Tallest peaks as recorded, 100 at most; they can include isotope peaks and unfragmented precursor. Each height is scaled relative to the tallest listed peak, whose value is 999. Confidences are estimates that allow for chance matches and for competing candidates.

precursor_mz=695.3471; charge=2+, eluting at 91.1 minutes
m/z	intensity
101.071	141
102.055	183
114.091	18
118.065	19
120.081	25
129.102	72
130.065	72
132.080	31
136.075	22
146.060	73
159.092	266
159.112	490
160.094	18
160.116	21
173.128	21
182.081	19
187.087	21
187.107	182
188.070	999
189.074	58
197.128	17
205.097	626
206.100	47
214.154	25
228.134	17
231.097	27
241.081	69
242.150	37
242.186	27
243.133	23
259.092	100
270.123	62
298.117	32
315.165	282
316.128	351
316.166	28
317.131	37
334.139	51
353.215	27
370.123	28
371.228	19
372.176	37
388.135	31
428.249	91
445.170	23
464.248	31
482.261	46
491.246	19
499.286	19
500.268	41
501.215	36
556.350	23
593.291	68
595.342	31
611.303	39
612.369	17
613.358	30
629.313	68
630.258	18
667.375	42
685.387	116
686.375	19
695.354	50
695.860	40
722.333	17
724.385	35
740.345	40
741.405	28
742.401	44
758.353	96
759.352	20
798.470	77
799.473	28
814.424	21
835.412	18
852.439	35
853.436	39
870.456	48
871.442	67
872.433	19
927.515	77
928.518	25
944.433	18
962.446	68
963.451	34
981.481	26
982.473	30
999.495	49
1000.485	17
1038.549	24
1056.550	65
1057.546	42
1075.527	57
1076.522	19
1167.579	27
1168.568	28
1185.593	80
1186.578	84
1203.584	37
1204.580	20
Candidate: SVQLKELEEEW (prob. 0.99)
Monoisotopic mass: 1388.6824 Da; Share of listed intensity explained: 62%; Cleavages seen: 9 of 10; Protein match: Cytoskeleton-associated protein 5 (CKAP5, Q14008); Protein positions: 208-218; Protein's organism: Homo sapiens; Observed mass: 1388.680 Da
What each peak is: 101.071 immonium Q, 102.055 immonium E, 159.092 immonium W, 159.112 a2, 160.094 immonium W isotope, 160.116 a2 isotope, 187.087 y1-H2O, 187.107 b2, 205.097 y1, 206.100 y1 isotope, 214.154 int(QL-CO), 228.134 int(VQ), 231.097 int(EE-CO), 241.081 int(EE-H2O), 242.150 int(QL), 242.186 int(LK), 243.133 int(EL), 259.092 int(EE), 315.165 b3, 316.128 y2-H2O, 316.166 b3 isotope, 317.131 y2-H2O isotope, 334.139 y2, 353.215 int(LKE-H2O), 370.123 int(EEE-H2O), 371.228 int(LKE), 372.176 int(ELE), 388.135 int(EEE), 428.249 b4, 445.170 y3-H2O, 499.286 int(QLKE), 500.268 int(KELE), 501.215 int(ELEE), 556.350 b5, 593.291 y9-H2O^2, 667.375 b6-H2O, 685.387 b6, 798.470 b7, 799.473 b7 isotope, 927.515 b8, 928.518 b8 isotope, 944.433 y7-H2O, 962.446 y7, 963.451 y7 isotope, 1038.549 b9-H2O, 1056.550 b9, 1057.546 b9 isotope, 1075.527 y8, 1076.522 y8 isotope, 1167.579 b10-H2O, 1168.568 b10-NH3, 1185.593 b10, 1203.584 y9, 1204.580 y9 isotope

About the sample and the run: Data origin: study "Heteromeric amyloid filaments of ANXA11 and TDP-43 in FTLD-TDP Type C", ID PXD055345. The biological material was derived from Homo sapiens. Sample conditions: material: prefrontal cortex, sarkosyl-insoluble filament extract; clinical group: FTLD-TDP type C; extract: sarkosyl-insoluble, chymotrypsin digest; fraction: 1. Proteins were digested with chymotrypsin. Mass spectrometer: Q Exactive Plus. Fragmentation method: HCD.